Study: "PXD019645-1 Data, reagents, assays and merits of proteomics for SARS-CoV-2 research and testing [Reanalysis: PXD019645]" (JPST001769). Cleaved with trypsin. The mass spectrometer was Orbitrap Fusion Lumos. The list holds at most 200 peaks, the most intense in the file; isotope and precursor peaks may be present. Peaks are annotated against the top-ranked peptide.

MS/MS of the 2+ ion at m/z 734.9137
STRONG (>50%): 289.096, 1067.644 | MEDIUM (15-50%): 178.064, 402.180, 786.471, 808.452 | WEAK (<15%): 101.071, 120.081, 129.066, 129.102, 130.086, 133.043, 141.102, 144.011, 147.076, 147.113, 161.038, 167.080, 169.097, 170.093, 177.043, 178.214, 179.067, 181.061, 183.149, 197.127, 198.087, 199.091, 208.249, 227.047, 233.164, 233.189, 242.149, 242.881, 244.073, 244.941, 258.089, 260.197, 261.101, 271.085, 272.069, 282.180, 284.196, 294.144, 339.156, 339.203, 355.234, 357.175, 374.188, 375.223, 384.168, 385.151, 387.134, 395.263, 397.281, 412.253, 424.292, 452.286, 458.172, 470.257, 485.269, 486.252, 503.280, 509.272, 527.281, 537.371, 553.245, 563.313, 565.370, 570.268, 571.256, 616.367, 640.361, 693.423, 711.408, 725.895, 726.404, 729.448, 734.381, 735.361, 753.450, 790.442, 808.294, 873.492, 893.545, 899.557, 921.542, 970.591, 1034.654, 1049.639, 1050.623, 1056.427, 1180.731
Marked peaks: 147.113 [y1 +K], 260.197 [y2 +I], 375.223 [y3 +D], 503.280 [y4 +Q], 616.367 [y5 +L], 729.448 [y6 +L], 786.471 [y7 +G], 899.557 [y8 +L], 970.591 [y9 +A], 1067.644 [y10 +P], 1180.731 [y11 +L], 289.096 [b2 +C[Carbamidomethyl]Q], 402.180 [b3 +L], 570.268 [b5 +PA], 129.102 [y1-H2O], 130.086 [y1-NH3], 485.269 [y4-H2O], 486.252 [y4-NH3], 1049.639 [y10-H2O], 1050.623 [y10-NH3], 271.085 [b2-H2O], 272.069 [b2-NH3], 384.168 [b3-H2O], 385.151 [b3-NH3], 553.245 [b5-NH3], 133.043 [a1], 261.101 [a2], 374.188 [a3], 726.404 [precursor-NH3^2], 141.102 [int PA-CO], 169.097 [int PA], 242.149 [int QL], 282.180 [int LPA], 284.196 [int LGL], 339.203 [int QLP], 355.234 [int LLQ], 357.175 [int LQD], 395.263 [int LPAL], 397.281 [int LGLL], 412.253 [int GLLQ], 452.286 [int PALGL], 470.257 [int LLQD], 565.370 [int PALGLL], 101.071 [immonium Q]
Top hit: C[Carbamidomethyl]QLPALGLLQDIK - 99%
PTMs: carbamidomethylation on C1 | Error: +0.6 ppm | Bond coverage: 11 of 12 | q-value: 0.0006 | Neutral mass: 1467.813 Da | Order taken from the database: C1-Q2